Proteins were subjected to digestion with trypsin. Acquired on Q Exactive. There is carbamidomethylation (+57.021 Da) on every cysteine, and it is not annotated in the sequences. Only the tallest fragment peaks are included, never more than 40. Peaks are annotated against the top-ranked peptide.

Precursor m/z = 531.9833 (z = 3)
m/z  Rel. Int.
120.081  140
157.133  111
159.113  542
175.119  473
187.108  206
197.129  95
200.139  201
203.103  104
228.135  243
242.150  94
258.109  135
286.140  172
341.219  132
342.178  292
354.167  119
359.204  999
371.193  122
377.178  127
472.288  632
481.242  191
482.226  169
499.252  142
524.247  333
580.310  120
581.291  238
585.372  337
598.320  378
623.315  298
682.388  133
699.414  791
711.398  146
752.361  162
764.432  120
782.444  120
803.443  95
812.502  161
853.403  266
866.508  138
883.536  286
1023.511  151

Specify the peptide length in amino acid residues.
The peptide is 14 residues long.

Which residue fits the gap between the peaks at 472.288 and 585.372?
Observed difference: 113.084. Matching residue: leucine or isoleucine (L/I). Residue mass: 113.084.

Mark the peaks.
[(175.119, "y(1)"), (359.204, "y(3)"), (472.288, "y(4)"), (585.372, "y(5)"), (699.414, "y(6)"), (812.502, "y(7)"), (883.536, "y(8)"), (242.150, "b(2)"), (371.193, "b(3)"), (499.252, "b(4)"), (598.320, "b(5)"), (711.398, "b(6)"), (782.444, "b(7)"), (342.178, "y(3)-17"), (228.135, "y(4)-17^2"), (682.388, "y(6)-17"), (866.508, "y(8)-17"), (354.167, "b(3)-17"), (481.242, "b(4)-18"), (482.226, "b(4)-17"), (580.310, "b(5)-18"), (581.291, "b(5)-17"), (764.432, "b(7)-18"), (258.109, "internal-EQ"), (341.219, "internal-QVI")]

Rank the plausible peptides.
QLEQVIAINLLPSR 99%
Probable co-eluting peptide: SVLGDVGITEVFSDR/3 at m/z 531.94, with b(2) 187.108, y(3) 377.178, y(4) 524.247, y(5) 623.315, y(6) 752.361, y(7) 853.403, y(9) 1023.511